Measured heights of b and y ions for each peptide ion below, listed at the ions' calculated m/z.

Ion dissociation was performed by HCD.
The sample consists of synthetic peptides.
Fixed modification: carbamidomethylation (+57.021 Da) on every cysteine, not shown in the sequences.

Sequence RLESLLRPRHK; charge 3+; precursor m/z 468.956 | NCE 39
147.113	967	y1
399.235	299	b3
434.772	257	b7 2+
486.267	922	b4
537.326	857	y4
561.349	444	b9 2+
599.351	999	b5
624.880	367	y10 2+
712.435	295	b6
965.589	189	b8

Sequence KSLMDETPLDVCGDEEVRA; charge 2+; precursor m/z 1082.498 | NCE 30
216.134	143	b2
345.224	165	y3
460.259	202	b4
474.267	175	y4
575.286	390	b5
603.310	596	y5
704.328	252	b6
775.358	266	y7
805.376	718	b7
935.389	359	y8
1034.457	746	y9
1130.540	303	b10
1359.621	999	y12
1460.669	232	y13

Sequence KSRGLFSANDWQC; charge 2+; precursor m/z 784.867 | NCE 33
179.048	470	y1
216.134	5	b2
307.107	194	y2
345.208	7	b6 2+
372.235	67	b3
388.724	14	b7 2+
424.243	34	b8 2+
429.257	22	b4
481.264	56	b9 2+
493.186	57	y3
538.778	529	b10 2+
542.341	102	b5
631.817	176	b11 2+
689.409	185	b6
695.847	148	b12 2+
776.441	31	b7
847.478	117	b8
961.521	170	b9
1076.548	999	b10
1262.628	230	b11
1390.686	67	b12
1440.632	32	y12

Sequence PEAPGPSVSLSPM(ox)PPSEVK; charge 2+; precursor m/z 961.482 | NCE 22
147.113	19	y1
227.103	19	b2
246.181	20	y2
298.140	93	b3
395.193	6	b4
452.214	32	b5
636.299	10	b7
656.361	87	y6
735.367	58	b8
735.879	15	y14 2+
812.916	999	y16 2+
822.399	21	b9
848.435	276	y17 2+
900.450	78	y8
935.483	48	b10
987.482	73	y9
1022.515	50	b11
1100.566	21	y10
1187.598	76	y11
1266.604	47	b13
1286.666	11	y12
1470.751	18	y14
1527.772	11	y15
1624.825	44	y16

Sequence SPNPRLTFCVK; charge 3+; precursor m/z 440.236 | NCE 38
147.113	690	y1
185.092	246	b2
246.181	299	y2
406.212	270	y3
510.787	999	y8 2+
553.280	187	y4
567.808	590	y9 2+
616.334	133	y10 2+
654.328	99	y5
767.412	139	y6
1020.566	93	y8
1134.609	27	y9

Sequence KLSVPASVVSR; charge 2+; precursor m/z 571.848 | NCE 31
175.119	24	y1
242.186	80	b2
329.218	26	b3
358.208	35	y7 2+
361.219	4	y3
428.287	116	b4
460.288	5	y4
547.320	18	y5
618.357	31	y6
715.410	999	y7
814.478	81	y8
881.545	5	b9
901.510	563	y9
1014.594	223	y10

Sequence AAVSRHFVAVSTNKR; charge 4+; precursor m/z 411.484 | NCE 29
143.081	356	b2
175.119	215	y1
209.132	28	y3 2+
242.150	21	b3
243.145	11	b5 2+
259.656	65	y4 2+
292.175	13	y8 3+
303.172	222	y5 2+
303.214	127	y2
311.675	98	b6 2+
313.843	12	b9 3+
341.198	31	y9 3+
352.706	221	y6 2+
388.225	386	y7 2+
417.257	248	y3
434.743	620	b8 2+
437.759	198	y8 2+
438.918	32	y11 3+
467.928	423	y12 3+
470.262	490	b9 2+
485.283	85	b5
500.951	964	y13 3+
511.293	109	y9 2+
518.305	298	y4
519.796	87	b10 2+
524.630	613	y14 3+
563.312	39	b11 2+
579.823	27	y10 2+
605.337	999	y5
622.342	206	b6
701.389	145	y12 2+
704.405	403	y6
750.923	13	y13 2+
775.442	660	y7
868.479	64	b8
874.510	82	y8
939.516	26	b9

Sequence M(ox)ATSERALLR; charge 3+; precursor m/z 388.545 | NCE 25
175.119	65	y1
201.147	4	y3 2+
219.080	93	b2
236.666	3	y4 2+
288.203	117	y2
314.716	120	y5 2+
320.127	7	b3
379.238	102	y6 2+
382.174	2	b7 2+
401.287	41	y3
422.754	377	y7 2+
472.324	64	y4
473.277	999	y8 2+
508.796	660	y9 2+
763.340	2	b7

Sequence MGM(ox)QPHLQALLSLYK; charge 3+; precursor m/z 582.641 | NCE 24
147.113	36	y1
189.069	72	b2
310.176	34	y2
336.105	44	b3
349.641	29	b6 2+
406.183	18	b7 2+
423.260	10	y3
464.163	41	b4
468.282	3	y8 2+
470.212	16	b8 2+
505.731	17	b9 2+
510.292	26	y4
524.824	16	y9 2+
562.273	20	b10 2+
593.353	53	y10 2+
618.815	12	b11 2+
623.376	34	y5
641.880	287	y11 2+
662.331	17	b12 2+
698.275	23	b6
705.909	66	y12 2+
718.873	3	b13 2+
736.460	21	y6
779.427	199	y13 2+
807.497	48	y7
807.937	999	y14 2+
811.359	6	b7
935.556	37	y8
1010.455	4	b9
1048.640	19	y9
1123.539	4	b10
1185.699	2	y10
1282.752	15	y11
1410.810	2	y12

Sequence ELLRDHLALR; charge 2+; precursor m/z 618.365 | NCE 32
175.119	999	y1
243.134	140	b2
288.203	92	y2
356.218	24	b3
359.240	130	y3
382.706	82	b6 2+
439.248	158	b7 2+
440.759	36	y7 2+
472.324	87	y4
474.767	361	b8 2+
497.301	50	y8 2+
512.319	110	b4
531.309	76	b9 2+
553.843	594	y9 2+
627.346	940	b5
724.410	281	y6
764.405	179	b6
877.489	116	b7
880.511	33	y7
948.526	188	b8
1061.610	333	b9

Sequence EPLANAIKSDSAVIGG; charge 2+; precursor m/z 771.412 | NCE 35
133.061	267	y2
227.103	302	b2
246.145	999	y3
340.187	150	b3
411.224	237	b4
525.267	287	b5
566.304	62	y12 2+
596.304	749	b6
599.309	60	b12 2+
709.388	539	b7
833.436	84	y9
924.515	84	b9
1039.542	138	b10
1126.574	72	b11
1197.611	335	b12
1296.679	208	b13